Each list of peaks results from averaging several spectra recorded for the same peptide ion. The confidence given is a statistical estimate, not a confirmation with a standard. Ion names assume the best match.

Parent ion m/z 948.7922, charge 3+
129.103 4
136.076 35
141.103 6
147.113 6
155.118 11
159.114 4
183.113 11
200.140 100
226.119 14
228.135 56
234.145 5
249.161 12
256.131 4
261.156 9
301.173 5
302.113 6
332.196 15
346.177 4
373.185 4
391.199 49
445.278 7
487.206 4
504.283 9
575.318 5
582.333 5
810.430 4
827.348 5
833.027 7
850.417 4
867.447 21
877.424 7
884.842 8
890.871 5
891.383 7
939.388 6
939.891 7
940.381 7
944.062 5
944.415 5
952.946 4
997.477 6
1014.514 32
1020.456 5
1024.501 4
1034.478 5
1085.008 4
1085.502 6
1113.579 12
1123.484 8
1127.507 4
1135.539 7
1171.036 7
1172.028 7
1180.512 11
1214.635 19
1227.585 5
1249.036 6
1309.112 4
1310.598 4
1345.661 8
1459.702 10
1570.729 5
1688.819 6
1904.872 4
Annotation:
mz,ion
129.103,y1-H2O+
136.076,imm Y
147.113,y1+
200.140,a2+
228.135,b2+
261.156,y2+
332.196,y3+
373.185,b3-H2O+
391.199,b3+
445.278,y4+
504.283,b4+
575.318,b5+
582.333,y5+
810.430,y7+
850.417,y8-NH3+
867.447,y8+
952.946,y17++
997.477,y9-NH3+
1014.514,y9+
1034.478,y18++
1085.008,y19++
1085.502,y19++ 13C
1113.579,y10+
1135.539,y20++
1171.036,y21++
1214.635,y11+
1227.585,y22++
1309.112,y23++
1345.661,y12+
1459.702,y13+
1570.729,y14-NH3+
1688.819,y15+
1904.872,y17+
Shortlist:
#1 NIYLATTYSETQNMTVFGNNHIANK 0.99
Mods: none
Calculated monoisotopic mass: 2843.3548 Da
Share of listed intensity explained: 70%

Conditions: Organism(s): Escherichia coli. Fragmentation mode: HCD.